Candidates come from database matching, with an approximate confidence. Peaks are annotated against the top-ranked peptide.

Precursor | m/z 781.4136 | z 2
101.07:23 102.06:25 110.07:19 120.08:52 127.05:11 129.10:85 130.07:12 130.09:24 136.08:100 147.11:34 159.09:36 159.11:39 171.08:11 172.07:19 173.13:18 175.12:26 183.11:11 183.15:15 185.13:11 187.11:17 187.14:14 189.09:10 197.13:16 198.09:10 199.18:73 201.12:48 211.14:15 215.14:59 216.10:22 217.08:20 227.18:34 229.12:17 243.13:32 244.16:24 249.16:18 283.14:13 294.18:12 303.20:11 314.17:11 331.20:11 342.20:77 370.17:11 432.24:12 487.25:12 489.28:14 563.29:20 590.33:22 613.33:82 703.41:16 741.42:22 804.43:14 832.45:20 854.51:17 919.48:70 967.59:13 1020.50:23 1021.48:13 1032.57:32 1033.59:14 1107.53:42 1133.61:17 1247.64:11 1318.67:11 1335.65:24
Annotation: [(101.07, "immonium Q"), (102.06, "immonium E"), (129.10, "y1-H2O"), (130.09, "y1-NH3"), (147.11, "y1"), (199.18, "a2"), (227.18, "b2"), (303.20, "y3"), (342.20, "b3"), (432.24, "y4"), (563.29, "y5"), (804.43, "y7"), (1020.50, "y9"), (1107.53, "y10"), (1335.65, "y12")]
Possible identities:
1. LLDISSELQMEGVK - 0.99
Theoretical neutral mass: 1560.8069 Da
Bond coverage: 9 of 13
Order not shown by the fragments: S6-E7, L8-Q9, G12-V13

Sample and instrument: Biological source: Drosophila melanogaster. Proteins were cut into peptides with trypsin. Instrument: Q Exactive (fragmentation by HCD).